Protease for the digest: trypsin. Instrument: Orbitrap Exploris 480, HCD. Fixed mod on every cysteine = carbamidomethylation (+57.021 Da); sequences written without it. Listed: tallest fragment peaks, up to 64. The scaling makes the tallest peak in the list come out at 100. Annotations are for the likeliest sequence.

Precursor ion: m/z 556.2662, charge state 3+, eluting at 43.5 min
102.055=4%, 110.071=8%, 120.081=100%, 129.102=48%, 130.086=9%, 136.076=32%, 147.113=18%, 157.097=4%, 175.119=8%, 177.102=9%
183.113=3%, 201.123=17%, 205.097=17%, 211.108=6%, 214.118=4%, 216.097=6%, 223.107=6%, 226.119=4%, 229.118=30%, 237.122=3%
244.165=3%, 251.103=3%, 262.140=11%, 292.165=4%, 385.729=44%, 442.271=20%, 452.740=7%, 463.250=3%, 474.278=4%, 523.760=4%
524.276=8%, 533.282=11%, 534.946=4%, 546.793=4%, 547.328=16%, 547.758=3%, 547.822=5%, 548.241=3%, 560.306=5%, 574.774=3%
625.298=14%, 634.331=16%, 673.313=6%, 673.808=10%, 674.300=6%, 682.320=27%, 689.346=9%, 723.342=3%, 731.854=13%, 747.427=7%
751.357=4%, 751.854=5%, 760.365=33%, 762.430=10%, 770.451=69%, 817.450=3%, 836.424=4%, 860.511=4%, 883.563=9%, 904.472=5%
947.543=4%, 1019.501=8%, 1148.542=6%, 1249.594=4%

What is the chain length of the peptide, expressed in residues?
It has 15 residues.

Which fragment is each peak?
  147.113 y1 +K
  262.140 y2 +D
  560.306 y5 +ANI
  689.346 y6 +E
  904.472 y8 +SK
  452.740 y8++
  1019.501 y9 +D
  1148.542 y10 +E
  574.774 y10++
  1249.594 y11 +T
  625.298 y11++
  682.320 y12++ +N
  731.854 y13++ +V
  760.365 y14++ +G
  205.097 b2 +FG
  129.102 y1-H2O
  130.086 y1-NH3
  673.313 y12-H2O++
  673.808 y12-NH3++
  723.342 y13-NH3++
  751.357 y14-H2O++
  177.102 a2
  157.097 int GV
  201.123 int ID-CO
  214.118 int VN
  216.097 int NT
  229.118 int ID
  102.055 E immonium
  120.081 F immonium
  751.854 y14-H2O++ iso1

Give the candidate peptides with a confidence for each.
1. FGVNTEDSKEANIDK: 99%